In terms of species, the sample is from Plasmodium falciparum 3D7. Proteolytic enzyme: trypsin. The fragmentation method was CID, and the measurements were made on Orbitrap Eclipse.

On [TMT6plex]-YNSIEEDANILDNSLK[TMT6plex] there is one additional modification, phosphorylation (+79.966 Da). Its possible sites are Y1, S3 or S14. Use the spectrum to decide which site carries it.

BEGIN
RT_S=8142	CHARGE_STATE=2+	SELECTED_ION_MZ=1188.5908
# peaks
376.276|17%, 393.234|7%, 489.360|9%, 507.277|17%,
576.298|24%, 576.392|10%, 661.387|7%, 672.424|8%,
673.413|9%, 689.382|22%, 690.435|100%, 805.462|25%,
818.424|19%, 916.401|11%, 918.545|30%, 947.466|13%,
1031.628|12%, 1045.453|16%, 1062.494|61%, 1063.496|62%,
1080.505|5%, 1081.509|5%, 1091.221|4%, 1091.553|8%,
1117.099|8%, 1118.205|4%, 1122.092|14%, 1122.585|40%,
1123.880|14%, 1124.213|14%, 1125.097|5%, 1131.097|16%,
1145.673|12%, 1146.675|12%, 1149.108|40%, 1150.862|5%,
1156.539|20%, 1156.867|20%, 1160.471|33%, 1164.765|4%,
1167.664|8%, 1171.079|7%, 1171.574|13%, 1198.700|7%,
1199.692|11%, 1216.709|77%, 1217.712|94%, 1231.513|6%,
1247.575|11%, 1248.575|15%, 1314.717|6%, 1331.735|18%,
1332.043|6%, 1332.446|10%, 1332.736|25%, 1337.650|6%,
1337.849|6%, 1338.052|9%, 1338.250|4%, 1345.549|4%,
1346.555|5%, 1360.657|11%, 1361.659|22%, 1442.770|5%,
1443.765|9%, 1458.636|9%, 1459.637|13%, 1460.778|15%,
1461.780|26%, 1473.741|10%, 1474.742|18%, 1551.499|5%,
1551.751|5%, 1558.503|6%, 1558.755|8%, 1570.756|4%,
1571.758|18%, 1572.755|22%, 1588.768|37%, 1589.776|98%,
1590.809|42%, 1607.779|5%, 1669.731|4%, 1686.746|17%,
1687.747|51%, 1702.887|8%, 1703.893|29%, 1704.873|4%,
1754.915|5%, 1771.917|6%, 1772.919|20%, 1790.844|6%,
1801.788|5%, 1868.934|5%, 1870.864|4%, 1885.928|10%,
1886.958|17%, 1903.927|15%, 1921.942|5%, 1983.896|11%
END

When tested against b1+ at 393.234 and b2+ at 507.277, the placement at S3 holds and the placement at Y1 does not. ion(s): y4+ at 690.435, b7+ at 1160.471 and y9+ at 1216.709 | fits: S3 | does not fit: S14. The modification is located at S3, i.e. [TMT6plex]-YNS[Phospho]IEEDANILDNSLK[TMT6plex].

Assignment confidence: 99%
Ion assignments: 690.435 y4+; 1217.712 y9+ 13C; 1216.709 y9+; 1063.496 b7-H3PO4+ 13C; 1062.494 b7-H3PO4+; 1588.768 b12-H3PO4+; 1160.471 b7+; 918.545 y6+; 1461.780 y11+ 13C; 805.462 y5+; 1332.736 y10+ 13C; 576.298 b3-H3PO4+; 689.382 b4-H3PO4+; 818.424 b5-H3PO4+; 1331.735 y10+; 1686.746 b12+; 507.277 b2+; 376.276 y1+; 1045.453 b6+; 1460.778 y11+; 1248.575 b9-H3PO4+ 13C; 947.466 b6-H3PO4+; 1459.637 b10+ 13C; 1031.628 y7+; 1146.675 y8+ 13C; 1145.673 y8+; 1199.692 y9-NH3+; 916.401 b5+; 1360.657 b10-H3PO4+; 1247.575 b9-H3PO4+; 1473.741 b11-H3PO4+; 576.392 y3+; 673.413 y4-NH3+; 1458.636 b10+; 1443.765 y11-NH3+; 489.360 y2+; 672.424 y4-H2O+; 393.234 b1+; 1198.700 y9-H2O+; 1231.513 b8+; 1771.917 y14-H3PO4+; 1314.717 y10-NH3+; 1346.555 b9+ 13C; 1442.770 y11-H2O+; 1669.731 b12-NH3+; 1345.549 b9+